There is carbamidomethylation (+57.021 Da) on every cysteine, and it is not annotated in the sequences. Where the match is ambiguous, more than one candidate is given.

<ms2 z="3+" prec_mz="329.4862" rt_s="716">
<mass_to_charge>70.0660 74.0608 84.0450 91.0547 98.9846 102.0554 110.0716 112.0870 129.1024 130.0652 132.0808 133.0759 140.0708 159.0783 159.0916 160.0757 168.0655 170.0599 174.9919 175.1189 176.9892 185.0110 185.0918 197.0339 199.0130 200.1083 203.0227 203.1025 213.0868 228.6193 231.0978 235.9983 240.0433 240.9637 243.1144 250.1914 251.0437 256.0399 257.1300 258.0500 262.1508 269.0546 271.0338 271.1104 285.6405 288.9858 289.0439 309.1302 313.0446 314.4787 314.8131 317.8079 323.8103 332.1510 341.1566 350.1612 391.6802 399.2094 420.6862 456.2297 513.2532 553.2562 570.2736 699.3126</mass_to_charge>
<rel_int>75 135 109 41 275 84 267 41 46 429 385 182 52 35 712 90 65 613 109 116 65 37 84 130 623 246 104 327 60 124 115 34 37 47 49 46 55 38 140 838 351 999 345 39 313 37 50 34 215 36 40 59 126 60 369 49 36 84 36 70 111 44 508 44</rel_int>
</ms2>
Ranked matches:
1. WTEGGGHSR [0.99]
PTMs: none; Chemical formula: C41H59N15O14; Error: +0.2 ppm; Organism: Mus musculus; Precursor neutral mass: 985.437 Da; Residues whose order the peaks leave open: W1-T2
Interpreted peaks: 74.0608 is imm. T, 84.0450 is imm. E-H2O, 102.0554 is imm. E, 110.0716 is imm. H, 112.0870 is imm. R-NH3, 159.0916 is imm. W, 175.1189 is y1+, 200.1083 is y3++, 228.6193 is y4++, 257.1300 is y5++, 262.1508 is y2+, 285.6405 is y6++, 309.1302 is int(GGGH), 323.8103 is parent-NH3+++, 341.1566 is y7-H2O++, 350.1612 is y7++, 391.6802 is y8-H2O++, 399.2094 is y3+, 456.2297 is y4+, 513.2532 is y5+, 570.2736 is y6+, 699.3126 is y7+

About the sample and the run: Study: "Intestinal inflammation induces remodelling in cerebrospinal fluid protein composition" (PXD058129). The specimen is from Mus musculus. Recorded for this sample: material: cerebrospinal fluid; extract: ENRICH-iST bead enrichment. enzyme=trypsin. Instrument: Q Exactive.